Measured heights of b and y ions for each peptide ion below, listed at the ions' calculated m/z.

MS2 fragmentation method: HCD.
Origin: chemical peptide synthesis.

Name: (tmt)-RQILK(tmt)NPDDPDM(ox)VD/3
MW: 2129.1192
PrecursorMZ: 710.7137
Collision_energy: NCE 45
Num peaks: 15
134.045 9 y1
193.639 9 b1++
233.113 17 y2
257.669 13 b2++
370.753 4 b4++
380.149 4 y3
386.271 34 b1
549.382 32 b5++
606.403 55 b6++
627.414 6 b3
654.929 11 b7++
712.443 60 b8++
740.498 19 b4
769.956 100 b9++
875.996 23 b11++

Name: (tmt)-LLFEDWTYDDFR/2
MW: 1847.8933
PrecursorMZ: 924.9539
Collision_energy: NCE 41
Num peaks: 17
175.119 25 y1
322.187 100 y2
343.254 40 b1
437.214 17 y3
456.338 23 b2
552.241 2 y4
603.407 9 b3
715.305 2 y5
732.449 7 b4
816.352 3 y6
847.476 26 b5
1002.432 16 y7
1033.556 3 b6
1117.458 2 y8
1134.603 1 b7
1393.570 2 y10
1506.654 2 y11

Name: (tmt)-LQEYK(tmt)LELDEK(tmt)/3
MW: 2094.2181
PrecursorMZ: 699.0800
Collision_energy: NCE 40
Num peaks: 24
343.254 58 b1
376.276 44 y1
471.313 37 b2
505.318 100 y2
560.842 35 b5++
600.355 50 b3
617.384 18 b6++
620.345 36 y3
666.911 9 y7++
681.905 42 b7++
733.429 34 y4
738.447 6 b8++
748.442 18 y8++
763.419 28 b4
795.961 53 b9++
812.964 8 y9++
860.482 11 b10++
862.472 32 y5
876.993 18 y10++
975.556 35 y6
1120.677 9 b5
1233.761 4 b6
1332.814 3 y7
1362.803 6 b7

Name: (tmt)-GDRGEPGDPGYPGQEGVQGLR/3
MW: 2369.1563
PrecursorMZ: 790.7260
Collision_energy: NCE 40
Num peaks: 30
175.119 22 y1
279.664 4 b3++
287.192 2 b1
288.203 2 y2
345.224 2 y3
372.696 14 b5++
402.219 7 b2
421.222 2 b6++
449.733 4 b7++
473.283 5 y4
507.246 100 b8++
520.778 4 y10++
555.773 3 b9++
558.320 2 b3
572.352 2 y5
584.283 12 b10++
629.373 21 y6
665.815 5 b11++
744.384 9 b5
758.416 15 y7
886.474 5 y8
898.458 3 b7
943.496 21 y9
1013.485 37 b8
1040.548 47 y10
1167.559 7 b10
1203.612 2 y11
1260.633 4 y12
1330.623 2 b11
1357.686 33 y13

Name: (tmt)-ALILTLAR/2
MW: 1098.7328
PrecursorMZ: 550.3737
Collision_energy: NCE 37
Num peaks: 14
175.119 100 y1
246.156 8 y2
301.207 40 b1
359.240 5 y3
414.291 38 b2
460.288 8 y4
527.375 64 b3
573.372 20 y5
640.460 53 b4
686.456 23 y6
741.507 68 b5
799.540 37 y7
854.591 18 b6
925.628 20 b7

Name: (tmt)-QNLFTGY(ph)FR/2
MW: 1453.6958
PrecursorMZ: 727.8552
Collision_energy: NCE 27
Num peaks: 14
175.119 78 y1
322.187 18 y2
358.229 100 b1
472.272 51 b2
585.356 83 b3
622.238 27 y4
723.286 51 y5
732.424 78 b4
833.472 41 b5
870.355 53 y6
890.493 22 b6
1097.482 50 y8
1133.523 29 b7
1280.591 36 b8

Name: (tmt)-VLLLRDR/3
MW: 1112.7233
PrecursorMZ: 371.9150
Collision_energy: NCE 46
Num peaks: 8
175.119 70 y1
280.169 2 y4++
290.146 17 y2
329.239 100 b1
336.711 2 y5++
393.253 4 y6++
442.323 38 b2
555.407 5 b3

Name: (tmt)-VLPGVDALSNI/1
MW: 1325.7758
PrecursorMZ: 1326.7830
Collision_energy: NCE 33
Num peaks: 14
246.145 1 y2
329.239 67 b1
333.177 1 y3
442.323 100 b2
539.375 4 b3
596.397 13 b4
695.465 18 b5
810.492 51 b6
881.529 27 b7
885.468 28 y9
994.613 23 b8
998.552 11 y10
1081.646 11 b9
1195.688 9 b10